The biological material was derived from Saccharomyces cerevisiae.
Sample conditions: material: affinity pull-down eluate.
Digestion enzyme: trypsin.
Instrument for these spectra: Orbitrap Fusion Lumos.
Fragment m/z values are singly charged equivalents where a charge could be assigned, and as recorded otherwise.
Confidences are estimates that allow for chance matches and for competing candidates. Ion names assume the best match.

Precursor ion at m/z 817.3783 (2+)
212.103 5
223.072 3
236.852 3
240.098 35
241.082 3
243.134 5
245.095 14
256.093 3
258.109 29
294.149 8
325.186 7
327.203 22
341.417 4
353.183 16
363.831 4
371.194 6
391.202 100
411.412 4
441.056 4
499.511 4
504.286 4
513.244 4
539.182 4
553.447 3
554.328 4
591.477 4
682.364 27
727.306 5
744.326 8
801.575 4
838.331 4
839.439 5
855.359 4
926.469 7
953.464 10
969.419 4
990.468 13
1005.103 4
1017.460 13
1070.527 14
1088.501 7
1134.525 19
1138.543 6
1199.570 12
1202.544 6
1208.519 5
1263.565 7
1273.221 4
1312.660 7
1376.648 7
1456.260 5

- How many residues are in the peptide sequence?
  A total of 15 residues.

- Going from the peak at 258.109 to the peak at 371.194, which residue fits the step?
  The gap equals 113.085 and corresponds to leucine or isoleucine (L/I), which has a residue mass of 113.084.

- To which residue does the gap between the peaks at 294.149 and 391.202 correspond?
  The match is proline (P): gap 97.053, residue mass 97.053.

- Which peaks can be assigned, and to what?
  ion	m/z
y2	294.149
y3	391.202
y4	504.286
y9	990.468
y11	1134.525
y12	1263.565
y13	1376.648
b2	258.109
b3	371.194
y3-64	327.203
y5-64	554.328
y8-64	839.439
y9-64	926.469
y11-64	1070.527
y12-64	1199.570
y13-64	1312.660
b2-18	240.098
b2-17	241.082
b3-18	353.183
int. LE	243.134
int. PM[+15.9949]	245.095
int. NIP	325.186

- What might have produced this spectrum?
  #1 EQLEGSSGNNNIPM[+15.9949]K, very high, 99%

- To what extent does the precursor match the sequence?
  The mass error is +0.4 ppm, as the calculated m/z is 817.3780.

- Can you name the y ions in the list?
  y2, y3, y4, y9, y11, y12 and y13.

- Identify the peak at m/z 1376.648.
  m/z 1376.648, ion y13, the last 13 residues (LEGSSGNNNIPMK), charge 1+.